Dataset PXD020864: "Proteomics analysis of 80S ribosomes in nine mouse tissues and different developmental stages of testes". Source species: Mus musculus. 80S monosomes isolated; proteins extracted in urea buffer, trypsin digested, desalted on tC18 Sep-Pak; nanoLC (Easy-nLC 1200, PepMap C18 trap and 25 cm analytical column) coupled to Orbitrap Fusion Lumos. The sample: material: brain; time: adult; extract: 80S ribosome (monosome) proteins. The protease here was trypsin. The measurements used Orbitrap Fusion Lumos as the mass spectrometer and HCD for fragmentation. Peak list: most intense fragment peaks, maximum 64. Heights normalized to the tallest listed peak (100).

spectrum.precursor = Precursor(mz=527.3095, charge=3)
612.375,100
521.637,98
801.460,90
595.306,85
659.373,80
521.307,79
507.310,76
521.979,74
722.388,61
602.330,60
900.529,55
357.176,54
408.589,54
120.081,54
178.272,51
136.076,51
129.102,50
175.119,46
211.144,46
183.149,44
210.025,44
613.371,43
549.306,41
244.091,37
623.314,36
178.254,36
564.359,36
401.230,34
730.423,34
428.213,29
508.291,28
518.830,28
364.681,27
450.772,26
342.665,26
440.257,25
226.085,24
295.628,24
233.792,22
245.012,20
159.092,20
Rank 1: QDLPILVAKDNVVR (99%)
PTMs: none
Chemical formula: C70H122N20O21
Calculated mass: 1578.9093 Da
Precursor mass error: -1.7 ppm
Backbone bonds with an ion: 8 of 13
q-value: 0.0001
Protein: Neurocan core protein (Ncan, P55066)
Position in protein: 88-101
Species: Mus musculus
Measured neutral mass: 1578.907 Da
Order taken from the database: Q1-D2, P4-I5, D10-V13
Peak identities: 175.119 (y1) | 602.330 (y5) | 730.423 (y6) | 801.460 (y7) | 401.230 (y7++) | 900.529 (y8) | 450.772 (y8++) | 507.310 (y9++) | 612.375 (y11++) | 408.589 (y11+++) | 244.091 (b2) | 357.176 (b3) | 226.085 (b2-H2O) | 549.306 (b5-H2O) | 521.307 (prec-H2O+++) | 521.637 (prec-NH3+++) | 183.149 (internal LP-CO) | 211.144 (internal LP) | 428.213 (internal DNVV)